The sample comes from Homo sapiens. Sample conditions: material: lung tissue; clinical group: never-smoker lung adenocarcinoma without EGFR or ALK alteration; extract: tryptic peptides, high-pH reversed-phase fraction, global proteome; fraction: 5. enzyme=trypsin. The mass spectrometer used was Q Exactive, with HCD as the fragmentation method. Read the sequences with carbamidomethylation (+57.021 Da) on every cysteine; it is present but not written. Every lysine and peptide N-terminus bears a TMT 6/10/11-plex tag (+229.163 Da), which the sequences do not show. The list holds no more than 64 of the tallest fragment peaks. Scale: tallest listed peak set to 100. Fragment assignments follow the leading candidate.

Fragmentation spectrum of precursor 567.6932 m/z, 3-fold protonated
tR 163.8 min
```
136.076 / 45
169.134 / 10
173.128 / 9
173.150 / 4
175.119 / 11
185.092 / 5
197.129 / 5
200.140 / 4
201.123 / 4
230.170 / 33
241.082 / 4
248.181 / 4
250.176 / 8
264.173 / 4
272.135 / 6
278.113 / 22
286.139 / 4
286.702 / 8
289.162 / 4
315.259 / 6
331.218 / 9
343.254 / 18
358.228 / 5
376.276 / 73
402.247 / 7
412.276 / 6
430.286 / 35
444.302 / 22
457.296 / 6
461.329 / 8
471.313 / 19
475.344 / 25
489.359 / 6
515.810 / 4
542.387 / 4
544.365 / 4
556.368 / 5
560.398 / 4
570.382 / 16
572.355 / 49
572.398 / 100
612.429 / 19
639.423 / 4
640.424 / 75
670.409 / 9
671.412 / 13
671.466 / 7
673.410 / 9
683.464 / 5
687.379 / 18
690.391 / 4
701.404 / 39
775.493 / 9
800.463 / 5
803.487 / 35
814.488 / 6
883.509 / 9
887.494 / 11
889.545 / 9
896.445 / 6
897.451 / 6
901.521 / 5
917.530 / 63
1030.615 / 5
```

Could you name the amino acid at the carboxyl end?
K, that is, lysine.

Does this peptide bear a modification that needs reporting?
No, none to report.

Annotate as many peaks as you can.
572.398 y3
640.424 b4
376.276 y1
917.530 b6
136.076 imm Y
803.487 b5
430.286 b2
230.170 cleaved tag
475.344 y2
278.113 int YN
612.429 a4
343.254 b1
169.134 int VP-CO
775.493 a5
286.702 y3 2+
671.466 y4
315.259 a1
412.276 b2-H2O
185.092 int SP
1030.615 b7
197.129 int VP

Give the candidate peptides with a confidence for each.
LSPIYNLVPVK
Conf.: secure, 99%

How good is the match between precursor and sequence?
Against the calculated m/z of 567.6954, the error is -3.8 ppm.

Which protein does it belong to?
Complement component C9 (C9, P02748), residues 473 to 483.

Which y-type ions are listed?
y1, y2, y3 and y4.